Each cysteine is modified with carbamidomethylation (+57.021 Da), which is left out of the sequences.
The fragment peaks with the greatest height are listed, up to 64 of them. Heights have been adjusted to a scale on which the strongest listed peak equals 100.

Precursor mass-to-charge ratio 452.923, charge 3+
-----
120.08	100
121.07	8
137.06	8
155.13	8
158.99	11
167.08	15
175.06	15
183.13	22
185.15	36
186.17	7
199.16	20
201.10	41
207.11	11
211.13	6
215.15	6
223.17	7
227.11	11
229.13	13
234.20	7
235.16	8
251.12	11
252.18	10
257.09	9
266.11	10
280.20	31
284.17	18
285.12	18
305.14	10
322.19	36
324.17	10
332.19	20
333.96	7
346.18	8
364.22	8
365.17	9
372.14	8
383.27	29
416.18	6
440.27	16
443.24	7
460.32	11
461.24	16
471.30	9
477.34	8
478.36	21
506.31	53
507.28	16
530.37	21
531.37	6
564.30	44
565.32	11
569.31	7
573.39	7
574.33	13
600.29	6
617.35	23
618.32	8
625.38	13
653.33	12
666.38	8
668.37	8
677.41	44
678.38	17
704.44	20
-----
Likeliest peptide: R[Label:13C(6)15N(4)]IPEFSSFVVR[Label:13C(6)15N(4)]
Assignment confidence: near certain, 99%
Alternatives: n/a
Formula: C50[13C]12H97N9[15N]8O16; Explained intensity: 39%; Protein match: Aspartate--tRNA ligase, mitochondrial (DARS2, Q6PI48); Observed mass: 1355.747 Da; Residues whose order the peaks leave open: R1-I2, P3-E4
Fragment ions: imm F at 120.08, y1-H2O at 167.08, y1 at 185.15, b2 at 280.20, y2 at 284.17, y3 at 383.27, a4 at 478.36, b4 at 506.31, b4 iso1 at 507.28, y4 at 530.37, y4 iso1 at 531.37, y5 at 617.35, y5 iso1 at 618.32, b5 at 653.33, y6 at 704.44

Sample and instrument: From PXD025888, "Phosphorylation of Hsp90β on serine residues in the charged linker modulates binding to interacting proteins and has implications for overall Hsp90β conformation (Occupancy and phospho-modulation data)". The sample is from Homo sapiens. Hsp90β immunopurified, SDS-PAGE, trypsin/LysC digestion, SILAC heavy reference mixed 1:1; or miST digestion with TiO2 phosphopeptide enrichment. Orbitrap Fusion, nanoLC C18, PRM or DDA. The measurements were made on Orbitrap Fusion. Fragments were measured at unit resolution, so match them within 0.5 m/z.